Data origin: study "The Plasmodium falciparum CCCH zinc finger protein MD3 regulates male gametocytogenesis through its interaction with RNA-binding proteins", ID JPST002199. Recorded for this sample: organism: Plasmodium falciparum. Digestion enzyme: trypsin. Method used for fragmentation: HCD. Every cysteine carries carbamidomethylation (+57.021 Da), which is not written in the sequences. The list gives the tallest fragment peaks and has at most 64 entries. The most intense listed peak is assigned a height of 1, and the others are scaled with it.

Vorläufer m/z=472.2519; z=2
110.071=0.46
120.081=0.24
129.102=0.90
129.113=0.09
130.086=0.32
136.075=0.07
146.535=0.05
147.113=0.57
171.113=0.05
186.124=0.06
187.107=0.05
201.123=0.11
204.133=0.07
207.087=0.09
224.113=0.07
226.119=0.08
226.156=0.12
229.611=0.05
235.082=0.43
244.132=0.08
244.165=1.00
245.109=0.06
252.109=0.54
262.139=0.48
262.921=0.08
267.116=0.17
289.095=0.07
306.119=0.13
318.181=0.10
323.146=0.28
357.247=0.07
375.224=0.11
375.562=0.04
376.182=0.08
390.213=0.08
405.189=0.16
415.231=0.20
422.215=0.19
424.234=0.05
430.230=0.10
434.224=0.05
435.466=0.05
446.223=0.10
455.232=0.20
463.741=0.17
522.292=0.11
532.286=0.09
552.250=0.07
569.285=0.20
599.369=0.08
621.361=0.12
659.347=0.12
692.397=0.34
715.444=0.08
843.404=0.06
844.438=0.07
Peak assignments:
147.113 → y1 +K
262.139 → y2 +D
375.224 → y3 +I
522.292 → y4 +F
621.361 → y5 +V
692.397 → y6 +A
415.231 → y7++ +H
252.109 → b2 +NH
323.146 → b3 +A
422.215 → b4 +V
569.285 → b5 +F
129.102 → y1-H2O
130.086 → y1-NH3
244.132 → y2-H2O
235.082 → b2-NH3
306.119 → b3-NH3
405.189 → b4-NH3
224.113 → a2
463.741 → prec-NH3++
171.113 → internal-AV
318.181 → internal-AVF
110.071 → immonium H
120.081 → immonium F
Sequence: NHAVFIDK [99%]
Modified residues: none
Elemental formula: C43H66N12O12
Share of listed intensity explained: 63%
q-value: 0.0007
Neutral mass: 942.489 Da
Termini: one end was not made by the enzyme
Residues the ladder does not order: none